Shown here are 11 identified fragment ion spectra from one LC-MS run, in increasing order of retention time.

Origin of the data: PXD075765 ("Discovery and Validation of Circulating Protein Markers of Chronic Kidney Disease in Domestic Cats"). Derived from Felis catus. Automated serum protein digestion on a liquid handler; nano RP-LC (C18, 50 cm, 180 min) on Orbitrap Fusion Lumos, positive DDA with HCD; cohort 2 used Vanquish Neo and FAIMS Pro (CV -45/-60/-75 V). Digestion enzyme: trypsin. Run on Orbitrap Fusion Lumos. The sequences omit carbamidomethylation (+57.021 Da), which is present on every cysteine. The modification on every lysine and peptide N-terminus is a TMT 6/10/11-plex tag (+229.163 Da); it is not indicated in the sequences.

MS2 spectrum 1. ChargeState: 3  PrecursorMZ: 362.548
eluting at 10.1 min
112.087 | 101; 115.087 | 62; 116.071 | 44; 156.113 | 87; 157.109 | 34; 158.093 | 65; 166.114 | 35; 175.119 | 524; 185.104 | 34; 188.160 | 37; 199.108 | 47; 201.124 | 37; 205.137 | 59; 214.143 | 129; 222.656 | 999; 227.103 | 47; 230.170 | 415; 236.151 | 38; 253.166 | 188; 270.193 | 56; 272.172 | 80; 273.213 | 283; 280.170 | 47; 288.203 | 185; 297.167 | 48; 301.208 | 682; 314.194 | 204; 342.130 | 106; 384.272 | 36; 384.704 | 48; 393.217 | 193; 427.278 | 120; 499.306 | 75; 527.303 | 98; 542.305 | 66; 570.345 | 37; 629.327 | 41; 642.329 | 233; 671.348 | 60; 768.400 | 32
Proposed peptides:
1. APEDLRR (firm, 99%)
Modified residues: only the fixed ones | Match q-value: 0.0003 | Residues whose order the peaks leave open: P2-E3
Identified fragments:
y3^2+ 222.656
b1 301.208
y1 175.119
cleaved tag 230.170
a1 273.213
b4 642.329
y2-NH3 314.194
y6^2+ 393.217
y3-NH3^2+ 214.143
y3-NH3 427.278
internal-PED 342.130
imm. R-NH3 112.087
b3 527.303
a3 499.306
y4-NH3 542.305
y1-NH3 158.093
y5-NH3 671.348
internal-LR 270.193
y6-NH3^2+ 384.704
y4^2+ 280.170
internal-PE 227.103
internal-PE-CO 199.108
y2^2+ 166.114
y1-H2O 157.109
y6-NH3 768.400

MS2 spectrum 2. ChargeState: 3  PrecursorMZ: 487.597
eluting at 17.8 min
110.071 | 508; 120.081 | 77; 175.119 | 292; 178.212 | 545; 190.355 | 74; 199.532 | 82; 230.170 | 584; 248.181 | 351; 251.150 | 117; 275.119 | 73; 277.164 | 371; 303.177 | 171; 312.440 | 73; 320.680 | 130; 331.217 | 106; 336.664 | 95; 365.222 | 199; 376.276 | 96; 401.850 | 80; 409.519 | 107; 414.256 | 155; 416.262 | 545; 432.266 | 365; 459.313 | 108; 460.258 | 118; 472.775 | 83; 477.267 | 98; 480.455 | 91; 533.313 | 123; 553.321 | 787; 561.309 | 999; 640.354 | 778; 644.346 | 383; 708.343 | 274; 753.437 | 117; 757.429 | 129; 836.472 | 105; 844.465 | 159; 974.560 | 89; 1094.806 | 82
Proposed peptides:
1. TTEM(+15.99)LSHLQR (firm, 99%)
Modified residues: oxidation on M4 | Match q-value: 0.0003 | Residues whose order the peaks leave open: none
Identified fragments:
b3 561.309
y4 553.321
y5 640.354
cleaved tag 230.170
y3 416.262
imm. H 110.071
b4-CH4SO 644.346
y4^2+ 277.164
b2 432.266
y1 175.119
b4 708.343
y2 303.177
b6-CH4SO 844.465
b2-H2O 414.256
y5^2+ 320.680
b5-CH4SO 757.429
a3 533.313
y6 753.437
internal-HL 251.150
b1 331.217
y7-CH4SO 836.472

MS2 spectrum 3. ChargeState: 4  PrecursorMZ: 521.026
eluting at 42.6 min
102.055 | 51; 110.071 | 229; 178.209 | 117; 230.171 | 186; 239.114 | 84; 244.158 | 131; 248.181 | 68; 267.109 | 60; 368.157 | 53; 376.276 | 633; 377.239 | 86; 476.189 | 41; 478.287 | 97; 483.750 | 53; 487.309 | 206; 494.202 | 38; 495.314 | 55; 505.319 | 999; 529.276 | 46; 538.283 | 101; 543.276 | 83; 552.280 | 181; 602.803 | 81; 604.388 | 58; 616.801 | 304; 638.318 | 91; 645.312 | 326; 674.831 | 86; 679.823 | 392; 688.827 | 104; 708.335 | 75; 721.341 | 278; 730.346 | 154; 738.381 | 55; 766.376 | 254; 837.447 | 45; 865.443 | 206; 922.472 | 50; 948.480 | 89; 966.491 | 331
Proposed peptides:
1. FTCQVTHEGSTVEK (firm, 99%)
Modified residues: only the fixed ones | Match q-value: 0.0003 | Residues whose order the peaks leave open: none
Identified fragments:
y2 505.319
y1 376.276
b10-H2O^2+ 679.823
b6 966.491
b9^2+ 645.312
b8^2+ 616.801
b4 766.376
imm. H 110.071
y2-H2O 487.309
b5 865.443
cleaved tag 230.171
b7^2+ 552.280
b11-H2O^2+ 730.346
y2-H2O^2+ 244.158
b10^2+ 688.827
b2 478.287
b3 638.318
b6-H2O 948.480
b1 377.239
internal-TH 239.114
b7-H2O^2+ 543.276
internal-HE 267.109
y3 604.388
a4 738.381
internal-THE 368.157
imm. E 102.055
a5 837.447

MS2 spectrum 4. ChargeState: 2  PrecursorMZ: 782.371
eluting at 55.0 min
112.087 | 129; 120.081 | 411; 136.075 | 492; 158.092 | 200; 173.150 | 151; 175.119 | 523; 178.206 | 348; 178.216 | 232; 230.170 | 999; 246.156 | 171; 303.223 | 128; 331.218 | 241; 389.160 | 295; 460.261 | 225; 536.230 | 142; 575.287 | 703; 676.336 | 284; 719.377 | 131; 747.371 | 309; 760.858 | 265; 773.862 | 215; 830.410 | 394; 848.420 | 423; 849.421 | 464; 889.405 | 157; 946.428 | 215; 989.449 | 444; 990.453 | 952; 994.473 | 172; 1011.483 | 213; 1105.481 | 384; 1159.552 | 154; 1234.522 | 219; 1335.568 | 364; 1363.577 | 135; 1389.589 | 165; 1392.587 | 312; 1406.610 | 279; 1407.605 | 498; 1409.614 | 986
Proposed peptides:
1. TEDTATYFCAR (firm, 99%)
Modified residues: only the fixed ones | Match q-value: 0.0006 | Residues whose order the peaks leave open: F8-C9
Identified fragments:
cleaved tag 230.170
b3 575.287
y1 175.119
imm. Y 136.075
y8 989.449
b6 848.420
imm. F 120.081
b6-H2O 830.410
b5 747.371
y3-NH3 389.160
b4 676.336
b1 331.218
b2 460.261
p-NH3^2+ 773.862
b7 1011.483
y1-NH3 158.092
y2 246.156
y4-NH3 536.230
a5 719.377
imm. R-NH3 112.087
a1 303.223

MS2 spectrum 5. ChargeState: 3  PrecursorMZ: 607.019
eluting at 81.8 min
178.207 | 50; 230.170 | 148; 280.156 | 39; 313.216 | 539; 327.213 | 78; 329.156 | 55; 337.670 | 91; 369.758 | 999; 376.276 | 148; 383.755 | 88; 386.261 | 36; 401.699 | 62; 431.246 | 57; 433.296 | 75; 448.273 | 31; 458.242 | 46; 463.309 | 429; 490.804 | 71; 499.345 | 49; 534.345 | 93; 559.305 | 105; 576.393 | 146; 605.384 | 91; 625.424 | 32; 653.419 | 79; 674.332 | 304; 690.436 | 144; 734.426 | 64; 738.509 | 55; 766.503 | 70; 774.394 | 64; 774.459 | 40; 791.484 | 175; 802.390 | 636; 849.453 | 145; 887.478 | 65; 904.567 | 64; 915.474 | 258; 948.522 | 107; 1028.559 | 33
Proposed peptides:
1. SNQDQILTNLSK (firm, 99%)
Modified residues: only the fixed ones | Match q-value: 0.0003 | Residues whose order the peaks leave open: S1-N2
Identified fragments:
b5 802.390
y2 463.309
b4 674.332
b6 915.474
y5 791.484
y1 376.276
cleaved tag 230.170
y3 576.393
y4 690.436
b3 559.305
a6 887.478
a5 774.394
y6 904.567
b2 431.246
y5-NH3 774.459
b7 1028.559

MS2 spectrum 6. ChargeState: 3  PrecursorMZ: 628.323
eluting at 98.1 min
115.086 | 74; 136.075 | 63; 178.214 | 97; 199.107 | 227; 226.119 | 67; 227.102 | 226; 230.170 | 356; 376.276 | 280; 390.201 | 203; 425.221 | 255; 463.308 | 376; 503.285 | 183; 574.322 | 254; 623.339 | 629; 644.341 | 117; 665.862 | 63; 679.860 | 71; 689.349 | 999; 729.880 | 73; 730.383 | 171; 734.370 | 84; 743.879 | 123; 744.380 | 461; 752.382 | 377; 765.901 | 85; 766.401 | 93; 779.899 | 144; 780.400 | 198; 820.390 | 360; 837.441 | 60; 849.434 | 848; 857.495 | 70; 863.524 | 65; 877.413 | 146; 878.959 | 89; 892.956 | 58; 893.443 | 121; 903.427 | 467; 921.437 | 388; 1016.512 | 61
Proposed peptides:
1. CLADMTLPECSK (firm, 99%)
Modified residues: only the fixed ones | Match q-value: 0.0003 | Residues whose order the peaks leave open: none
Identified fragments:
b4 689.349
y5 849.434
y3 623.339
b6-H2O 903.427
b6 921.437
y4 752.382
y2 463.308
b5 820.390
cleaved tag 230.170
y1 376.276
y5^2+ 425.221
b3 574.322
internal-PE-CO 199.107
internal-PE 227.102
b1 390.201
b2 503.285
a6 893.443
y4-H2O 734.370
b7-H2O 1016.512

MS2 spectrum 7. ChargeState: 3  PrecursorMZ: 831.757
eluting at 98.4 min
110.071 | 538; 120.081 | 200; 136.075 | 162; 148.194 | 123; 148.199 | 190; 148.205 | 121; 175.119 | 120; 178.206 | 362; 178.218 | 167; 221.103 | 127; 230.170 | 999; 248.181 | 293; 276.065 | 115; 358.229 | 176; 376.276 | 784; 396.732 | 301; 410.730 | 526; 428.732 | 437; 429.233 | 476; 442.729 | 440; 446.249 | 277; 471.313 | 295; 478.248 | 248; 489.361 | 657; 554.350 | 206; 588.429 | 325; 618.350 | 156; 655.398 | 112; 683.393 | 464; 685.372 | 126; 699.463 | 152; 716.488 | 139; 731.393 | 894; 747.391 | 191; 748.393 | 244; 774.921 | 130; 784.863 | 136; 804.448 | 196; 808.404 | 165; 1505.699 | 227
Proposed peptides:
1. QLM(+15.99)EHAVEGDCDFQVLK (firm, 99%)
Modified residues: oxidation on M3 | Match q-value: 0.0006 | Residues whose order the peaks leave open: V7-F13
Identified fragments:
cleaved tag 230.170
y1 376.276
y2 489.361
imm. H 110.071
b4-CH4SO 683.393
b5^2+ 442.729
y3 588.429
b2 471.313
b6^2+ 478.248
b3-CH4SO 554.350
imm. F 120.081
b4 747.391
b1 358.229
b3 618.350
y4-NH3 699.463
y4 716.488

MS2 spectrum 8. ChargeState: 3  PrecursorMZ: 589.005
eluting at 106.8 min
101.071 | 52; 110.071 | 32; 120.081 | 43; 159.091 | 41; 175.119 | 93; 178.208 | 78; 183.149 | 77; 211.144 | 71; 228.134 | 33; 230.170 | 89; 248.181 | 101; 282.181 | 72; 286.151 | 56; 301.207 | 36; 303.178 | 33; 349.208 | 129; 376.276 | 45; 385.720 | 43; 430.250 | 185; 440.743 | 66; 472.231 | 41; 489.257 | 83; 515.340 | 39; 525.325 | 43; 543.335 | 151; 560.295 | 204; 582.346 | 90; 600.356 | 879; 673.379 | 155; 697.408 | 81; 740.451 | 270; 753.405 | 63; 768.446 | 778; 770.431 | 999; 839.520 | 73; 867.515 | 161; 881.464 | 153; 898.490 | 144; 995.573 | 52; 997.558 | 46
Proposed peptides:
1. AELGPAVQPLAWQR (firm, 99%)
Modified residues: only the fixed ones | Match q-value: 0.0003 | Residues whose order the peaks leave open: none
Identified fragments:
y6 770.431
b4 600.356
b6 768.446
a6 740.451
y4 560.295
b2 430.250
b7 867.515
y5 673.379
y7-NH3 881.464
b3 543.335
y7 898.490
y1 175.119
b4-H2O 582.346
cleaved tag 230.170
y3 489.257
b5 697.408
internal-PL-CO 183.149
a7 839.520
internal-PLA 282.181
internal-PL 211.144
y6-NH3 753.405
y2-NH3 286.151
imm. Q 101.071
b8 995.573
y8 997.558
y6^2+ 385.720
b3-H2O 525.325
imm. W 159.091
y3-NH3 472.231
a3 515.340
b1 301.207
internal-VQ 228.134
y2 303.178

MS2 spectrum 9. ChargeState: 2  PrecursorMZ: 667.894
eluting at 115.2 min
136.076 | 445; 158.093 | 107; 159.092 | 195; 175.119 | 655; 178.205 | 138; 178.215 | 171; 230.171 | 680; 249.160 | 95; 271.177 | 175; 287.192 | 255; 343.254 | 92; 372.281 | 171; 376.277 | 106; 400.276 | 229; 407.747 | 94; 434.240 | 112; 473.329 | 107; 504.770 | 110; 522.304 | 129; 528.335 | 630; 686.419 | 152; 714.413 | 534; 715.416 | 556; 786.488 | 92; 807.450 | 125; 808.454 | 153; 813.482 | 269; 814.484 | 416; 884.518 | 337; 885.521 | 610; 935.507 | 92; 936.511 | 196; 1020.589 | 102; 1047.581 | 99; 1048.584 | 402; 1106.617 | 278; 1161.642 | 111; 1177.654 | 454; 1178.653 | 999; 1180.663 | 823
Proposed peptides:
1. GLQWVAYIR (firm, 99%)
Modified residues: only the fixed ones | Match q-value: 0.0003 | Residues whose order the peaks leave open: none
Identified fragments:
cleaved tag 230.171
y1 175.119
b3 528.335
b4 714.413
imm. Y 136.076
y8 1048.584
b6 884.518
b5 813.482
b1 287.192
b2 400.276
imm. W 159.092
y2-NH3 271.177
a2 372.281
a4 686.419
y4 522.304
y6 807.450
y3-NH3 434.240
y1-NH3 158.093
b7 1047.581
y7 935.507

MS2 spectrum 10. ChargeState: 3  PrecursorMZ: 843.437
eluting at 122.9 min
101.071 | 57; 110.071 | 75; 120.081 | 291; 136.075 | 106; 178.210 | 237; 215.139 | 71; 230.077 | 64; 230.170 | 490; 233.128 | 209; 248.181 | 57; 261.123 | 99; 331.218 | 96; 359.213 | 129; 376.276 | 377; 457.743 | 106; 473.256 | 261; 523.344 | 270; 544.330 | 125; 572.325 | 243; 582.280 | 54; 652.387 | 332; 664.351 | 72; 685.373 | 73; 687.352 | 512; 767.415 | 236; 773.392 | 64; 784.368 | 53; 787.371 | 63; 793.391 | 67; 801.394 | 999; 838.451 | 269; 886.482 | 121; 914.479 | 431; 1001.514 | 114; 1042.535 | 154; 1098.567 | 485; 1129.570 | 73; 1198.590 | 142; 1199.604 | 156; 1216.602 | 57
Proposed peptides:
1. ENVDNLQSSLTPYADEFK (firm, 99%)
Modified residues: only the fixed ones | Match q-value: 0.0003 | Residues whose order the peaks leave open: none
Identified fragments:
b5 801.394
b4 687.352
cleaved tag 230.170
y7 1098.567
b6 914.479
y1 376.276
y3 652.387
imm. F 120.081
y2 523.344
y5 838.451
b2 473.256
b3 572.325
y4 767.415
internal-PY-CO 233.128
y8 1199.604
b7 1042.535
b9-H2O 1198.590
b1 359.213
a3 544.330
a6 886.482
y6 1001.514
imm. Y 136.075
internal-PY 261.123
a1 331.218
b8 1129.570
internal-LT 215.139
internal-DN 230.077
imm. Q 101.071
b9 1216.602
b5-NH3 784.368

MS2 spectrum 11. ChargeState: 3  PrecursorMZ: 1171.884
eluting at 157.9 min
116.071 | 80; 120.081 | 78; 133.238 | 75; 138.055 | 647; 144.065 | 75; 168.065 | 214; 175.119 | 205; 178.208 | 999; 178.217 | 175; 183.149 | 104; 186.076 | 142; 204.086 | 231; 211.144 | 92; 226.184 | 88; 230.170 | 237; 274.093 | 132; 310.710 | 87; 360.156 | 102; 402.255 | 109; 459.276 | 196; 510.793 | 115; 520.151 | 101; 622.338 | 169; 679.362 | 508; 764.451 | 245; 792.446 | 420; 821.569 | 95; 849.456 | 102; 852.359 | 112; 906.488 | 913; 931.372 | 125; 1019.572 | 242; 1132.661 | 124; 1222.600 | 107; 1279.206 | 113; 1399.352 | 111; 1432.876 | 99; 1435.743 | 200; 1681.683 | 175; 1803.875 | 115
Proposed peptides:
1. TAGYGINILGMDPLSTPFDNEFYNGFCDR (good, 90%)
Modified residues: only the fixed ones | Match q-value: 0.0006 | Residues whose order the peaks leave open: T1-A2, G10-D12, P13-F22, Y23-D28
Identified fragments:
b7 906.488
b5 679.362
b6 792.446
a6 764.451
b8 1019.572
cleaved tag 230.170
y1 175.119
b12 1435.743
b3 459.276
b4 622.338
y7 931.372
b9 1132.661
b2 402.255
internal-PFD 360.156
imm. F 120.081